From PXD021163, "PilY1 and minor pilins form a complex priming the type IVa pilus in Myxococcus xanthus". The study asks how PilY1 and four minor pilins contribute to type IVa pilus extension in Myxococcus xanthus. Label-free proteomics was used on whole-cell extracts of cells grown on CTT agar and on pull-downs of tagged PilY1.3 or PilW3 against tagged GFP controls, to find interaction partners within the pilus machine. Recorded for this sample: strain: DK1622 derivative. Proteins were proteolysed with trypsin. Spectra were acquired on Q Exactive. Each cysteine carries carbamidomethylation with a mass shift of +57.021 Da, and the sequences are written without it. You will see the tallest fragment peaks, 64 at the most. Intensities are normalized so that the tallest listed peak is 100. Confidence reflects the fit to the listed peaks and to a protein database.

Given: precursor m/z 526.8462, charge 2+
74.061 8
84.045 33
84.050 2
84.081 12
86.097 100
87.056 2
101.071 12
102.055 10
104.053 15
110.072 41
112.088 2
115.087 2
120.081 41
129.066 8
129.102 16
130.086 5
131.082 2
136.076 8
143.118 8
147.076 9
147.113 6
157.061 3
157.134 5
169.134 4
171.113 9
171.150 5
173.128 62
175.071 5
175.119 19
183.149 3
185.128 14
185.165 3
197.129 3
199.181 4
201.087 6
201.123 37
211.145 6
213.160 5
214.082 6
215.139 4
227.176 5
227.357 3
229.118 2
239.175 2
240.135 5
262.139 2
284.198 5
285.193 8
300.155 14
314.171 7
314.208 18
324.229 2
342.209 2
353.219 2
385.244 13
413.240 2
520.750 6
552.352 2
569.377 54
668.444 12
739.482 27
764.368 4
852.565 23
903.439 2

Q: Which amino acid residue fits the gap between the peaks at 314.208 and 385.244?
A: The distance between the peaks is 71.036, which fits the residue mass of alanine (A), 71.037.

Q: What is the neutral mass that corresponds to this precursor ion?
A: Multiplying (m/z − 1.00728) by 2 gives a neutral mass of 1051.678 Da.

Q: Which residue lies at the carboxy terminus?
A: Arginine, R.

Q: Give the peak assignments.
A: 86.097 -> immonium L/I, 112.088 -> immonium R-17, 143.118 -> internal-AV-28, 157.134 -> internal-LA-28, 169.134 -> internal-VP-28, 171.113 -> internal-AV, 173.128 -> a2, 175.119 -> y1, 183.149 -> internal-PL-28, 185.128 -> internal-LA, 197.129 -> internal-VP, 199.181 -> internal-IL-28, 201.123 -> b2, 211.145 -> internal-PL, 227.176 -> internal-IL, 284.198 -> internal-LAV, 285.193 -> y5^2, 314.208 -> b3, 324.229 -> internal-PLL, 342.209 -> y3-17, 385.244 -> b4, 552.352 -> y5-17, 569.377 -> y5, 668.444 -> y6, 739.482 -> y7, 852.565 -> y8

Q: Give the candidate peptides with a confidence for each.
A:
* SILAVPLLAR 99%

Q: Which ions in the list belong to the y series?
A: y1, y5, y6, y7 and y8.

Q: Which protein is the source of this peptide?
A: diguanylate cyclase (MXAN_2643, Q1D911), residues 125 to 134.

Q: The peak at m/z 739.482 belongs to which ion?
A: The peak at m/z 739.482 is y7: the last 7 residues (AVPLLAR), charge 1+.

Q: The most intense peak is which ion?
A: m/z 86.097 is identified as immonium L/I, representing the immonium ion of leucine or isoleucine.